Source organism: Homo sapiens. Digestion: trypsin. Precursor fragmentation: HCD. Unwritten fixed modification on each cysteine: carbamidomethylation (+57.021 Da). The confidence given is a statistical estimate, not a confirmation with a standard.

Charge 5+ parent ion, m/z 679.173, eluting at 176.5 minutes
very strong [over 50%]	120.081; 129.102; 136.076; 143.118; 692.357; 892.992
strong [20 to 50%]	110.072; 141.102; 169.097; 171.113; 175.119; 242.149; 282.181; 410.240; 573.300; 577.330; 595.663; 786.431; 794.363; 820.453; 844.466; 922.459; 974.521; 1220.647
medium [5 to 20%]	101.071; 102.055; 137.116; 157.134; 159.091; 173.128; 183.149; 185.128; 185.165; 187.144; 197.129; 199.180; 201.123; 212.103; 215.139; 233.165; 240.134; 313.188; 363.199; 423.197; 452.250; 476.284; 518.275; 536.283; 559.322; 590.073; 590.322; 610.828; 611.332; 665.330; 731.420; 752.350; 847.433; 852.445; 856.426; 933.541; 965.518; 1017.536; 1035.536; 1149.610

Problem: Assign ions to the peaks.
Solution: Imm-Q (101.071), Imm-E (102.055), Imm-H (110.072), Imm-Y (136.076), internal-PA-CO (141.102), a2 (143.118), internal-AL-CO (157.134), internal-PA (169.097), b2 (171.113), internal-IS-CO (173.128), y1 (175.119), internal-AL (185.128), internal-TI-CO (187.144), internal-TI-H2O (197.129), internal-IS (201.123), b4++ (212.103), internal-TI (215.139), internal-LQ (242.149), internal-IPA (282.181), internal-ALQ (313.188), y3 (363.199), internal-PALQ (410.240), b4 (423.197), internal-PPEK (452.250), y4 (476.284), b9++ (518.275), b5 (536.283), y5-H2O (559.322), internal-PALQY (573.300), y5 (577.330), y16+++ (595.663), y11++ (610.828), y11++ isotope (611.332), b6 (665.330), y6 (692.357), y13++ (731.420), y21+++ (786.431), b7 (794.363), y7 (820.453), y15++ (844.466), y16++ (892.992), b8 (922.459), y8 (933.541), y17-H2O++ (965.518), y17++ (974.521), b9-H2O (1017.536), b9 (1035.536), y10 (1149.610), y11 (1220.647)

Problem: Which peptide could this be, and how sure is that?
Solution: GLDHLEEKIPALQYPPEKIASELKDTISTR, probability 99%

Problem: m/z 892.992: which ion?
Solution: The identity of the m/z 892.992 peak is y16++: the last 16 residues (PPEKIASELKDTISTR), charge 2+.

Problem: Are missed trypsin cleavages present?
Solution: 3 missed, following K8, K18 and K24.